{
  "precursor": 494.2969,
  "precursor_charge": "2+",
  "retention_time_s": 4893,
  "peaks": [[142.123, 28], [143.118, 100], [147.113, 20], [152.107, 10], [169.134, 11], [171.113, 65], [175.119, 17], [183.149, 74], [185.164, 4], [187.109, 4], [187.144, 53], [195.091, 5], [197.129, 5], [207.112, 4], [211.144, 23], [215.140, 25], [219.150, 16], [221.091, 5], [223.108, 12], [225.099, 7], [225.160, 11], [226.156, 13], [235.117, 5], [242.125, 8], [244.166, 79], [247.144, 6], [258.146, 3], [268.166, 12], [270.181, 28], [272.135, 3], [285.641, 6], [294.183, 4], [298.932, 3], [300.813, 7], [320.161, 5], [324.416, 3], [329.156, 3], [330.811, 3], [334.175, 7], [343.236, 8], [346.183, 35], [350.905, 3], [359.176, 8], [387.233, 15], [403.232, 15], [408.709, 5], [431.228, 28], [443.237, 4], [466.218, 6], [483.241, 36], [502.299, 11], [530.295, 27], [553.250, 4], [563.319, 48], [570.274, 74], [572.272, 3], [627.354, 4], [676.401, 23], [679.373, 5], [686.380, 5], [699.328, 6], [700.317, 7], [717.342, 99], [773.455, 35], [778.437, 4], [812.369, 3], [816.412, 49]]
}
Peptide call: LTPIGYVPK [very high, 99%]
PTMs: none; Theoretical neutral mass: 986.5801 Da; Explained intensity: 32%; Species: Rattus norvegicus; Measured neutral mass: 986.579 Da; Residues whose order the peaks leave open: L1-T2, G5-Y6
Marked peaks:
147.113 y1
244.166 y2
343.236 y3
563.319 y5
676.401 y6
773.455 y7
387.233 y7++
215.140 b2
226.156 y2-H2O
197.129 b2-H2O
294.183 b3-H2O
627.354 b6-H2O
187.144 a2
268.166 internal PIG
320.161 internal GYV
334.175 internal IGY
431.228 internal PIGY
530.295 internal PIGYV

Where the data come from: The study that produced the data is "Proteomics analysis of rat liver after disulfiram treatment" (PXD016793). Sample: Rattus norvegicus. Sample conditions: strain: Sprague-Dawley; material: liver; treatment: disulfiram; dose: 100 mg/kg body weight; medium: standard diet; time: 12 weeks. Proteolysis: trypsin. Measured on Q Exactive (HCD).